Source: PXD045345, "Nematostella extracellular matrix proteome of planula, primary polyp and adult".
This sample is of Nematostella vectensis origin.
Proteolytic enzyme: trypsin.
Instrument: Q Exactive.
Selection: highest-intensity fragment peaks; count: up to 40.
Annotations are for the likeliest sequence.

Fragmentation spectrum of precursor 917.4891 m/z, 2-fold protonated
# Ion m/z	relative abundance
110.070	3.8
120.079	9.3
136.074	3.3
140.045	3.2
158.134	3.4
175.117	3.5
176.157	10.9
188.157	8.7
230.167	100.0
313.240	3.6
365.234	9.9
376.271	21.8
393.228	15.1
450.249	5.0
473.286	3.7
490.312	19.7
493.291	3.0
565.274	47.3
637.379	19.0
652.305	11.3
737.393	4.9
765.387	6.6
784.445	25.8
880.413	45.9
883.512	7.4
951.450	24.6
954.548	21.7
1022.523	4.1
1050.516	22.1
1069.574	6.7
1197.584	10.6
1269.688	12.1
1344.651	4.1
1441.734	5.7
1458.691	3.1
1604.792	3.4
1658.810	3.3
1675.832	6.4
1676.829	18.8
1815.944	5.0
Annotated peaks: [(376.271, "y1 +K[TMT6plex]"), (490.312, "y2 +N"), (637.379, "y3 +F"), (784.445, "y4 +F"), (883.512, "y5 +V"), (954.548, "y6 +A"), (1069.574, "y7 +D"), (1269.688, "y9 +SL"), (1441.734, "y11 +GD"), (393.228, "b1 +[TMT6plex]-Y"), (450.249, "b2 +G"), (565.274, "b3 +D"), (652.305, "b4 +S"), (765.387, "b5 +L"), (880.413, "b6 +D"), (951.450, "b7 +A"), (1050.516, "b8 +V"), (1197.584, "b9 +F"), (1344.651, "b10 +F"), (1458.691, "b11 +N"), (473.286, "y2-NH3"), (365.234, "a1"), (737.393, "a5"), (1022.523, "a8"), (120.079, "imm. F"), (136.074, "imm. Y"), (230.167, "cleaved tag")]
Proposed peptides:
1. [TMT6plex]-YGDSLDAVFFNK[TMT6plex] (confident)
Monoisotopic mass: 1832.9714 Da
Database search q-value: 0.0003
Organism: Nematostella vectensis
Order taken from the database: none